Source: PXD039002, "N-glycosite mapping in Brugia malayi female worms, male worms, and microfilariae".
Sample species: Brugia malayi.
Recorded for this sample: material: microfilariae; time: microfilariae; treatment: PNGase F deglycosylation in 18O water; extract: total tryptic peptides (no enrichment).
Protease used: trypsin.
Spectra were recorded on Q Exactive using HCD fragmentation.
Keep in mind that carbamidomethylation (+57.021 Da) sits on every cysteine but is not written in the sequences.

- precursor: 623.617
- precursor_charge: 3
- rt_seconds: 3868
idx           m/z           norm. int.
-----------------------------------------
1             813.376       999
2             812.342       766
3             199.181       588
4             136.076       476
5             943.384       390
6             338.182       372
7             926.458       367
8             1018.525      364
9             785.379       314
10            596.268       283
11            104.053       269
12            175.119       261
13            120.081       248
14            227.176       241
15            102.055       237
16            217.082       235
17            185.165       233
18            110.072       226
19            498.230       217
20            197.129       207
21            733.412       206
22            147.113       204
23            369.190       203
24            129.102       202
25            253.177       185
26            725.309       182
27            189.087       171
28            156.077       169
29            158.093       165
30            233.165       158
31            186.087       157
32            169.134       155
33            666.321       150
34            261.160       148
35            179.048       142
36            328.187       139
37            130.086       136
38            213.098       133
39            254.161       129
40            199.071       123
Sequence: RPDEVSEIMSEEEYR
Probability correct: 99%
Not ruled out: -
Mods: none
Molecular formula: C77H121N21O31S
Calculated mass: 1867.8258 Da
Backbone bonds with an ion: 10 of 14
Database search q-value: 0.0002
From protein: CAAX prenyl protease (Bma-fce-1, A0A1I9G4L4)
Species: Brugia malayi
Measured neutral mass: 1867.829 Da
Matched peaks: 175.119 -> y1+ +R; 338.182 -> y2+ +Y; 596.268 -> y4+ +EE; 725.309 -> y5+ +E; 812.342 -> y6+ +S; 943.384 -> y7+ +M; 254.161 -> b2+ +RP; 369.190 -> b3+ +D; 498.230 -> b4+ +E; 813.376 -> b7+ +VSE; 926.458 -> b8+ +I; 158.093 -> y1-NH3+; 666.321 -> b6-H2O+; 785.379 -> a7+; 189.087 -> SE-CO internal; 199.071 -> SE-H2O internal; 217.082 -> SE internal; 102.055 -> E immonium; 104.053 -> M immonium; 136.076 -> Y immonium